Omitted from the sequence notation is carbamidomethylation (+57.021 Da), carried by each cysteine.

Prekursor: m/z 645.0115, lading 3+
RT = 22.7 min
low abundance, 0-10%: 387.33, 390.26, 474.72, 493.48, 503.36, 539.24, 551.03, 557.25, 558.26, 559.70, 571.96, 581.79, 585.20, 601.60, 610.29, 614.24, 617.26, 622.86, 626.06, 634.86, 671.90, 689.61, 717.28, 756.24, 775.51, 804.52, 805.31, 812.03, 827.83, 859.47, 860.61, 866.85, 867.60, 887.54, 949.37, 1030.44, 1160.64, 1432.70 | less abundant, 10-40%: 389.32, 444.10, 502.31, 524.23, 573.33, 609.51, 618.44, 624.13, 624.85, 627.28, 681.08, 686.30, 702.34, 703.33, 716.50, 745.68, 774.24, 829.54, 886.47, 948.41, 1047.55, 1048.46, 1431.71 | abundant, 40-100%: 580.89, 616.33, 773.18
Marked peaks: 387.33 y7^2+, 389.32 y3, 390.26 y3 M+1, 444.10 b4, 474.72 b8^2+, 493.48 y9^2+, 502.31 y4, 503.36 y4 M+1, 524.23 b9^2+, 539.24 b5-H2O, 551.03 y10^2+, 557.25 b5, 573.33 y5, 580.89 b10^2+, 616.33 b11^2+, 624.13 y11^2+, 671.90 b12-H2O^2+, 681.08 b12^2+, 686.30 b6, 702.34 y6, 703.33 y6 M+1, 716.50 b13^2+, 745.68 y13^2+, 773.18 b14^2+, 829.54 b15^2+, 866.85 y15^2+, 886.47 y8, 887.54 y8 M+1, 948.41 b8, 949.37 b8 M+1, 1030.44 b9-NH3, 1047.55 b9, 1048.46 b9 M+1, 1160.64 b10, 1431.71 b13, 1432.70 b13 M+1
First choice: SNELLEFDVIAEALIEK (confidence 99%)
Precursor mass error: +1.8 ppm; Intensity explained: 72%; Precursor neutral mass: 1932.013 Da; Residues the ladder does not order: S1-N2, E3-L4, E16-K17

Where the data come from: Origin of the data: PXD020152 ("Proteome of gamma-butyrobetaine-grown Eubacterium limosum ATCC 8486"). The sample was sourced from Eubacterium limosum. Cells lysed (RIPA, urea/thiourea), TCA precipitated, reduced, alkylated, trypsin digested; online 2D LC (high-pH C18 in 8 fractions, then low-pH C18) on Orbitrap Fusion, data-dependent MS/MS. Conditions of this sample: strain: ATCC 8486; genome: CP019962.1; material: cells; treatment: gamma-butyrobetaine as growth substrate; dose: 50 mM; medium: defined anaerobic low salt medium. Enzymatic digestion was performed using trypsin. Acquired on Orbitrap Fusion. Fragment m/z values are accurate only to about 0.5.